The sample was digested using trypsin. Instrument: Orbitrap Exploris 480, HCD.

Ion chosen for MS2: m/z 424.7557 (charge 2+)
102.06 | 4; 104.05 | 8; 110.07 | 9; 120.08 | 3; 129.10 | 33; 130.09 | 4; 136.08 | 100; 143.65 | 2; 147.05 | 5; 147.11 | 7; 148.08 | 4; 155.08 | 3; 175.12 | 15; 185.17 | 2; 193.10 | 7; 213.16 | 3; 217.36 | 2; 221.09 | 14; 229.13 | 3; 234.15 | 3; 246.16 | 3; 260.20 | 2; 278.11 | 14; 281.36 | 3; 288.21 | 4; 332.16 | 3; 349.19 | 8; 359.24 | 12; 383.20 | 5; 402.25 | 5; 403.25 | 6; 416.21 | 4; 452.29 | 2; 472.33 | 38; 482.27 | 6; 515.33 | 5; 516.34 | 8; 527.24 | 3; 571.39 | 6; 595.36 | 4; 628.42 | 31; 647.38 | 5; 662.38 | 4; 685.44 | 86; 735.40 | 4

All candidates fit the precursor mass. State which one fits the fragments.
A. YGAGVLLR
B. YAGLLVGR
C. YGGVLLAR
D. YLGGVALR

C.

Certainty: 99%
Marked peaks:
* 175.12 = y(1) +R
* 246.16 = y(2) +A
* 359.24 = y(3) +L
* 472.33 = y(4) +L
* 571.39 = y(5) +V
* 628.42 = y(6) +G
* 685.44 = y(7) +G
* 221.09 = b(2) +YG
* 278.11 = b(3) +G
* 229.13 = y(2)-NH3
* 193.10 = a(2)
* 185.17 = internal-VL-CO
* 213.16 = internal-VL
* 136.08 = immonium Y